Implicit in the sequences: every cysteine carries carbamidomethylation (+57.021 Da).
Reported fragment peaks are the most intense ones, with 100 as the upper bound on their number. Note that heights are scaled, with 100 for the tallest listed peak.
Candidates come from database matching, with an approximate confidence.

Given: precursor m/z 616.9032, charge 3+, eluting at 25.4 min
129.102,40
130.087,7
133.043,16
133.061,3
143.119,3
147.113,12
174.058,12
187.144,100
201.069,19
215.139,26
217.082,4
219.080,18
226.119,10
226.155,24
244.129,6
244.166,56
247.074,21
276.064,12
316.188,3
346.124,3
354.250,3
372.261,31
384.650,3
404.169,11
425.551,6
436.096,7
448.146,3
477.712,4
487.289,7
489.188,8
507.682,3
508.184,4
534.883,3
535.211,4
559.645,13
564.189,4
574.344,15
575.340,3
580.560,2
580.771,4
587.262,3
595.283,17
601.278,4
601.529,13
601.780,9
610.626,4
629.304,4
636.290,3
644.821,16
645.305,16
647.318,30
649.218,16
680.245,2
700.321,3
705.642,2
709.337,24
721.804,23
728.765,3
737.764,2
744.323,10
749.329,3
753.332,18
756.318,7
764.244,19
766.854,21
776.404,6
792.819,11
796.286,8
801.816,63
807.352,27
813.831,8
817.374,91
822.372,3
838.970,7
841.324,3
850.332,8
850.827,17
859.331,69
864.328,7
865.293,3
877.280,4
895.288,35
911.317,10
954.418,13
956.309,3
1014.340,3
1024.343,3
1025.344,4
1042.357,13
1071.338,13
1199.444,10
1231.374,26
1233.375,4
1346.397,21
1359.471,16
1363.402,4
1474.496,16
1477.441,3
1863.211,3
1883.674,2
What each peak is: 147.11 (y1 +K) | 244.17 (y2 +P) | 372.26 (y3 +K) | 487.29 (y4 +D) | 647.32 (y5 +C) | 807.35 (y6 +C) | 954.42 (y7 +F) | 477.71 (y7²⁺) | 721.80 (y11²⁺) | 801.82 (y12²⁺ +C) | 534.88 (y12³⁺) | 859.33 (y13²⁺ +D) | 247.07 (b2 +MD) | 895.29 (b7) | 448.15 (b7²⁺) | 1042.36 (b8 +F) | 1477.44 (b11 +CCD) | 129.10 (y1-H2O) | 130.09 (y1-NH3) | 226.16 (y2-H2O) | 354.25 (y3-H2O) | 629.30 (y5-H2O) | 792.82 (y12-H2O²⁺) | 850.33 (y13-H2O²⁺) | 877.28 (b7-H2O) | 1024.34 (b8-H2O) | 219.08 (a2) | 436.10 (internal CCD) | 489.19 (internal DCGR) | 564.19 (internal CCDK) | 133.04 (imm. C(cam))
Peptide: MDCGRCDFCCDKPK (0.99)
Modified residues: only the fixed ones
Calculated monoisotopic mass: 1847.6882 Da
Taxon: Homo sapiens
Order not fixed by the main ion series: G4-D7

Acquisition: Source organism: Homo sapiens. enzyme=trypsin. Fragment ions were generated by HCD.